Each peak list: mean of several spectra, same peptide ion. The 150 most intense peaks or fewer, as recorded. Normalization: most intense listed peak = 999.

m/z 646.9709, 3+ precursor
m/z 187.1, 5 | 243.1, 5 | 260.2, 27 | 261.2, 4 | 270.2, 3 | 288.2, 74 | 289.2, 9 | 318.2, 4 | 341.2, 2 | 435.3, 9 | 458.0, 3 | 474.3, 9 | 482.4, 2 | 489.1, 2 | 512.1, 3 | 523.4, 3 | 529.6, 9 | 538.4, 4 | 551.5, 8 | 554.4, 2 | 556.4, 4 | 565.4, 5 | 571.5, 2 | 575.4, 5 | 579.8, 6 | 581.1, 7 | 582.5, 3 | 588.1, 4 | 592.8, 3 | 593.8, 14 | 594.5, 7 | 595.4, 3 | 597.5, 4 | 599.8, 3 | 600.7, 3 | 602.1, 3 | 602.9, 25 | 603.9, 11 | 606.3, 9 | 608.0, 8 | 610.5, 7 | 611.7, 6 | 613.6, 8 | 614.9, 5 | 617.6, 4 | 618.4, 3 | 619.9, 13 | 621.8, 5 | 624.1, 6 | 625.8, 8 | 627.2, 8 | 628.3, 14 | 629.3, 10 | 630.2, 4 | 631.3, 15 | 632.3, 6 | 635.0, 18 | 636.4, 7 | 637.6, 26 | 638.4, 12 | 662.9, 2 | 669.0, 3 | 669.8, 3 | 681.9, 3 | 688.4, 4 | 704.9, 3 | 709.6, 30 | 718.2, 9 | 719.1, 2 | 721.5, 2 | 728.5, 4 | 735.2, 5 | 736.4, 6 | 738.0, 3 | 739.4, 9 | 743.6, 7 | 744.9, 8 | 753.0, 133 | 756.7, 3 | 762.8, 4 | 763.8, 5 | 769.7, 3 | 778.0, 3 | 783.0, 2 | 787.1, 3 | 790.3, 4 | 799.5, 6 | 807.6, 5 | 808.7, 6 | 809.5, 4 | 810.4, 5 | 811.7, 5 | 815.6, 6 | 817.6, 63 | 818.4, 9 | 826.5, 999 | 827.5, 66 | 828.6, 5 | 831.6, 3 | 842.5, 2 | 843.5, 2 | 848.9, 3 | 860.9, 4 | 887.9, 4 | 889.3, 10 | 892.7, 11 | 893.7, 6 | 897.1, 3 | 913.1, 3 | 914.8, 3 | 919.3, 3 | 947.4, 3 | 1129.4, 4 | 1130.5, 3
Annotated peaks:
260.2: a2
288.2: b2
602.9: y10 2+
709.6: y12 2+
753.0: y13 2+
817.6: y14-H2O 2+
826.5: y14 2+
Proposed sequence: TWFSNVEQHASENVYK
Est. probability: 90%
Elemental formula: C87H123N23O28
Theoretical neutral mass: 1937.8908 Da
Cleavages seen: 4 of 15
Protein match: GTP-binding protein ypt2 (ypt2, P17609)
Species: Schizosaccharomyces pombe

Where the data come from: Derived from Schizosaccharomyces pombe. The method of fragmentation was CID. Fragments were measured at unit resolution, so match them within 0.5 m/z.